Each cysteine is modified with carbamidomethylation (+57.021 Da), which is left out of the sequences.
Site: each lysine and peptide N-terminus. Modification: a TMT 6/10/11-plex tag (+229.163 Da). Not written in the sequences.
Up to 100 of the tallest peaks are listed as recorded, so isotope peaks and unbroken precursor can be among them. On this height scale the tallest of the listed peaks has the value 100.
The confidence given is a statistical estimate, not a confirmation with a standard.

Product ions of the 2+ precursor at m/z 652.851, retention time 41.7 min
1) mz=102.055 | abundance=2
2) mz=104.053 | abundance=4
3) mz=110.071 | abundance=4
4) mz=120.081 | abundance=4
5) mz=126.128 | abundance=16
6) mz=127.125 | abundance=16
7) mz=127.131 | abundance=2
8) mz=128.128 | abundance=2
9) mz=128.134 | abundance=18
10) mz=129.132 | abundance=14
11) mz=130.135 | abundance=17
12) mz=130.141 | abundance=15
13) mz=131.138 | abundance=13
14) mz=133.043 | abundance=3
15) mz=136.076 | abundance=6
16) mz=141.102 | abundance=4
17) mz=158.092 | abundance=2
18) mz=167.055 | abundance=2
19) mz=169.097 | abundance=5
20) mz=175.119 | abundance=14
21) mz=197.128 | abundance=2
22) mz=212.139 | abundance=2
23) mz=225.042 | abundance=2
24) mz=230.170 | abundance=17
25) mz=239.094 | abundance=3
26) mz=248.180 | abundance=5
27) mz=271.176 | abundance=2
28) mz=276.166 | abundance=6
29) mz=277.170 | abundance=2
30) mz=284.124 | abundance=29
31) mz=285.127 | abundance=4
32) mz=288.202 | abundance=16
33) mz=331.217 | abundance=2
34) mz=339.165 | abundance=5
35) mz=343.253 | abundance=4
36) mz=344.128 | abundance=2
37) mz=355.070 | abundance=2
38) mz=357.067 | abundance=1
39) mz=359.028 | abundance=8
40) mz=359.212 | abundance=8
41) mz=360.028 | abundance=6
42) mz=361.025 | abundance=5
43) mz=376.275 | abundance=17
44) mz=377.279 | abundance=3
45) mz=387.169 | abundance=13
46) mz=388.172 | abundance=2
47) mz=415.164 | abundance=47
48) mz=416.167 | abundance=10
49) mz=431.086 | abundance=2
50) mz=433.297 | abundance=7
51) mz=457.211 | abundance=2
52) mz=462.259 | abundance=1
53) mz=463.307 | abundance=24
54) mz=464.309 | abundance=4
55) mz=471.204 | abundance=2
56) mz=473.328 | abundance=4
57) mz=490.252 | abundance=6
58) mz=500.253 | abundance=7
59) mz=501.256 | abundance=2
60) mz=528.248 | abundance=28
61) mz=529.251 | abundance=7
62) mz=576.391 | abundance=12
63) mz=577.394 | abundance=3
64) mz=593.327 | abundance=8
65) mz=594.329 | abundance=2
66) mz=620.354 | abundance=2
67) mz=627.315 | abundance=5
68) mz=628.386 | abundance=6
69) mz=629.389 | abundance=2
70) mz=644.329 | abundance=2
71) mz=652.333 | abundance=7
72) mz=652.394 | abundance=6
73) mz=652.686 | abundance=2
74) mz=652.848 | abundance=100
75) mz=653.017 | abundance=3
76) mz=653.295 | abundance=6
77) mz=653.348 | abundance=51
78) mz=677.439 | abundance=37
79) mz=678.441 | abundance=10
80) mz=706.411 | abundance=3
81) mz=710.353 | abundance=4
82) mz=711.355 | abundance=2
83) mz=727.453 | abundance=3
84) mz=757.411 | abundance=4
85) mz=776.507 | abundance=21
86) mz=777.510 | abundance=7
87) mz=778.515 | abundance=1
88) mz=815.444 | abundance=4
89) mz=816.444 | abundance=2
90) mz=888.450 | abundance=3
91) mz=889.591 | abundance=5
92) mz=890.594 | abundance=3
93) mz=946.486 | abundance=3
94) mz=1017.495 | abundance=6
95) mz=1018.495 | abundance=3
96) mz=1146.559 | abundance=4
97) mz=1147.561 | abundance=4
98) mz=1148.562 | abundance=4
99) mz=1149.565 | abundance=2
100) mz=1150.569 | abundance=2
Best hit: EMPGLMELR (high)
Modifications: only the fixed ones
Molecular formula: C53[13C]4H98N13[15N]O16S2
Theoretical neutral mass: 1303.6831 Da
Backbone bonds with an ion: 7 of 8
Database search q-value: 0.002
Protein: Adenosylhomocysteinase (ahcY, A0A6P1ZNC1)
Protein positions: 36-44
Protein's organism: Oceanidesulfovibrio marinus
Measured neutral mass: 1303.687 Da
Order not fixed by the main ion series: P3-G4
What each peak is:
m/z 175.12: y1 +R
m/z 288.20: y2 +L
m/z 815.44: y7
m/z 946.49: y8 +M
m/z 359.21: b1 +E
m/z 490.25: b2 +M
m/z 644.33: b4 +PG
m/z 757.41: b5 +L
m/z 888.45: b6 +M
m/z 1017.50: b7 +E
m/z 158.09: y1-17
m/z 271.18: y2-17
m/z 331.22: a1
m/z 462.26: a2
m/z 652.85: p(2+)
m/z 102.06: immonium E
m/z 104.05: immonium M
m/z 230.17: whole tag
m/z 126.13: reporter
m/z 127.13: reporter
m/z 127.13: reporter
m/z 128.13: reporter
m/z 128.13: reporter
m/z 129.13: reporter
m/z 130.14: reporter
m/z 130.14: reporter
m/z 131.14: reporter
m/z 653.35: p(2+) iso1
m/z 816.44: y7 iso1
m/z 1018.50: b7 iso1

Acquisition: Organism of origin: Oceanidesulfovibrio marinus. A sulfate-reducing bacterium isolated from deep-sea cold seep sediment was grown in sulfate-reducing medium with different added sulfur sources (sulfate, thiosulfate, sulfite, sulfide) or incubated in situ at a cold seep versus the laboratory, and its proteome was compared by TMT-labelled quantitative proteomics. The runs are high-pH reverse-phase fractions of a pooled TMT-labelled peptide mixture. Sample conditions: run type: fraction series; strain: CS1; material: cells. The proteins were cleaved with trypsin. Data were collected with HCD fragmentation on Q Exactive Plus.